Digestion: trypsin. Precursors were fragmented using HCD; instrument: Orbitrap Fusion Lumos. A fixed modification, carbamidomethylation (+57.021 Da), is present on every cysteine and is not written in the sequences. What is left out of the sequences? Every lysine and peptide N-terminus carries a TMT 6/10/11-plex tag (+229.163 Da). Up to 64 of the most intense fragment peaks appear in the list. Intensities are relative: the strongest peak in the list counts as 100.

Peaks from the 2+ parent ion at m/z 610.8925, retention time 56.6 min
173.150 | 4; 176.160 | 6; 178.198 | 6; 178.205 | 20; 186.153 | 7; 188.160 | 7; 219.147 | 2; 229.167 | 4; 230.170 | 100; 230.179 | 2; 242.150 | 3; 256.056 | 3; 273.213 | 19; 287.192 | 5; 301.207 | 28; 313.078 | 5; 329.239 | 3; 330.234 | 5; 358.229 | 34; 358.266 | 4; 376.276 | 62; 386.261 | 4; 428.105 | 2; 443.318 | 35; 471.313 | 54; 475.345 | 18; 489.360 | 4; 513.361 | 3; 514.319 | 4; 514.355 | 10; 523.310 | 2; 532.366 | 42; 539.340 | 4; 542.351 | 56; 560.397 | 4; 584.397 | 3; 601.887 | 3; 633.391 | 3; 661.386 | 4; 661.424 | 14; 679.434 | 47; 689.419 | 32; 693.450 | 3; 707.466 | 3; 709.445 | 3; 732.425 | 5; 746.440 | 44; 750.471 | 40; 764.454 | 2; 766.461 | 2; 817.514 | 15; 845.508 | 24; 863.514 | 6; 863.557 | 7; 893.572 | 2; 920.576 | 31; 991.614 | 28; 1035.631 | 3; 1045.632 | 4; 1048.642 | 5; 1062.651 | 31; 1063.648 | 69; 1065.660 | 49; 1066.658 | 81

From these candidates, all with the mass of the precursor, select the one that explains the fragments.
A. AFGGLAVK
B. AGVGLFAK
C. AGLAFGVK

Option C.

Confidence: firm
Explained peaks: y1 at 376.28; y2 at 475.35; y3 at 532.37; y4 at 679.43; y5 at 750.47; y6 at 863.56; y7 at 920.58; b1 at 301.21; b2 at 358.23; b3 at 471.31; b4 at 542.35; b5 at 689.42; b6 at 746.44; b7 at 845.51; y1-H2O at 358.27; y3-H2O at 514.36; y4-H2O at 661.42; a1 at 273.21; a2 at 330.23; a3 at 443.32; a7 at 817.51; precursor-H2O++ at 601.89; int(GLA) at 242.15; whole tag at 230.17
Probable co-eluting peptide: VLAAVYK (2+), giving b3 at 513.36; y2 at 539.34; b4 at 584.40; y4 at 709.45; y6 at 893.57